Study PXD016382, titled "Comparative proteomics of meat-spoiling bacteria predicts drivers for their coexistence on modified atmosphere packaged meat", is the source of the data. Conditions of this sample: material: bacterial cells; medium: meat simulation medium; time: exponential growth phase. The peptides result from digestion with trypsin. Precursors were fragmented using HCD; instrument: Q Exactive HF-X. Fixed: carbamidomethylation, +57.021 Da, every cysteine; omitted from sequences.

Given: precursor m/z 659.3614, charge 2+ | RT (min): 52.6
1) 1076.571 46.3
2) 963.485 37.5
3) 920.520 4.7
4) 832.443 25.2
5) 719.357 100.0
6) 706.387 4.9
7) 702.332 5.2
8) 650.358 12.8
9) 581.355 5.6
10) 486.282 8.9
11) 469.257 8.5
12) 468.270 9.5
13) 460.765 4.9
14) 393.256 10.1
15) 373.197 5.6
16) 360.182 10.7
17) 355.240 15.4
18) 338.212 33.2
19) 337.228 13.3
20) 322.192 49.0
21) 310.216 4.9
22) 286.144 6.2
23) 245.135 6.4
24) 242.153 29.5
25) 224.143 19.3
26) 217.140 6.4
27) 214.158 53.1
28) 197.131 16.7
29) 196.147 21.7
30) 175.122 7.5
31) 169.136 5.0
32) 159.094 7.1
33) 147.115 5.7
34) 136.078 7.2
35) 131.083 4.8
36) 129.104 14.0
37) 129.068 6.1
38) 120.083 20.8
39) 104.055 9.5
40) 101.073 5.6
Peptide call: QIIMLPQGDFR
Reliability: 0.99
Competing matches: nothing close
Theoretical neutral mass: 1316.6911 Da; Error: +13.0 ppm; Intensity explained: 81%; Cleavages seen: 6 of 10
Assigned peaks:
175.122 → y1 +R
322.192 → y2 +F
719.357 → y6
360.182 → y6²⁺
832.443 → y7 +L
963.485 → y8 +M
1076.571 → y9 +I
242.153 → b2 +QI
355.240 → b3 +I
486.282 → b4 +M
702.332 → y6-NH3
224.143 → b2-H2O
337.228 → b3-H2O
338.212 → b3-NH3
468.270 → b4-H2O
469.257 → b4-NH3
581.355 → b5-H2O
101.073 → a1
214.158 → a2
650.358 → prec-H2O²⁺
217.140 → internal IM-CO
245.135 → internal IM
104.055 → immonium M
120.083 → immonium F